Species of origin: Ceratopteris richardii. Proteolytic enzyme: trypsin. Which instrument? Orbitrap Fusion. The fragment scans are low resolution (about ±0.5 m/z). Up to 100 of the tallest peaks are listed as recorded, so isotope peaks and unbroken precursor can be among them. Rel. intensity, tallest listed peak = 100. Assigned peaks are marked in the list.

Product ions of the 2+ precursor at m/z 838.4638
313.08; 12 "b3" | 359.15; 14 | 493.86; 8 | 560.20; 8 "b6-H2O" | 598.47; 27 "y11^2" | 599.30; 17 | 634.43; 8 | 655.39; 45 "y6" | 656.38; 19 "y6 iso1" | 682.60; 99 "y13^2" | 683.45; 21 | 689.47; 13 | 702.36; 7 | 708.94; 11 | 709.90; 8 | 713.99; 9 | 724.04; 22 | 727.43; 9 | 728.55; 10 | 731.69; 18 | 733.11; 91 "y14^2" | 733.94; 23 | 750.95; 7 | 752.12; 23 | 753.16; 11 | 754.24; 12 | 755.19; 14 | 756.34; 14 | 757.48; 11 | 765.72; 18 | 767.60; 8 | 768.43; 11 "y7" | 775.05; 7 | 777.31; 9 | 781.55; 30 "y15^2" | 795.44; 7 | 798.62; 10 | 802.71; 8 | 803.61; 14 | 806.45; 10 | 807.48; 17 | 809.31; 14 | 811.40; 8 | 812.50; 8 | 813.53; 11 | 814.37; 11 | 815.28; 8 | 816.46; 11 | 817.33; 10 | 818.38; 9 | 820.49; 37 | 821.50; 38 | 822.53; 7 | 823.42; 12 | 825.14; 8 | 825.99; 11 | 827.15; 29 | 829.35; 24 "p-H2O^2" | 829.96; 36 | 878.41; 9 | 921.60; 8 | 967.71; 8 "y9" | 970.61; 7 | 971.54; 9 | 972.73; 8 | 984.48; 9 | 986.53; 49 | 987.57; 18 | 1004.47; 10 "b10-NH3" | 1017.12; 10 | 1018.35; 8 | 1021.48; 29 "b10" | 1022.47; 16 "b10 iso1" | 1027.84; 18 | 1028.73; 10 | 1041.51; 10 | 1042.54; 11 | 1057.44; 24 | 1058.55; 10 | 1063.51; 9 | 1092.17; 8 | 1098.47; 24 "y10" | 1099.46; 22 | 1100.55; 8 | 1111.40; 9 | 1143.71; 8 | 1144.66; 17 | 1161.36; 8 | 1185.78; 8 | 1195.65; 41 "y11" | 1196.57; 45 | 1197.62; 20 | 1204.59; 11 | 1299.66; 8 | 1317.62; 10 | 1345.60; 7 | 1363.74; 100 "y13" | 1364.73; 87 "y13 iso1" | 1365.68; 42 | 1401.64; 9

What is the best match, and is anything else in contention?
NPTPAPMQALPLLQGK
Assignment confidence: 0.99

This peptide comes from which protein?
Plastid lipid-associated protein/fibrillin conserved domain-containing protein (KP509_17G059600, A0A8T2SWK8), residues 131 to 146.

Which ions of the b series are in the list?
b3 and b10.

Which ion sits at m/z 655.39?
The peak at m/z 655.39 comes from y6, that is, the last 6 residues (PLLQGK), charge 1+.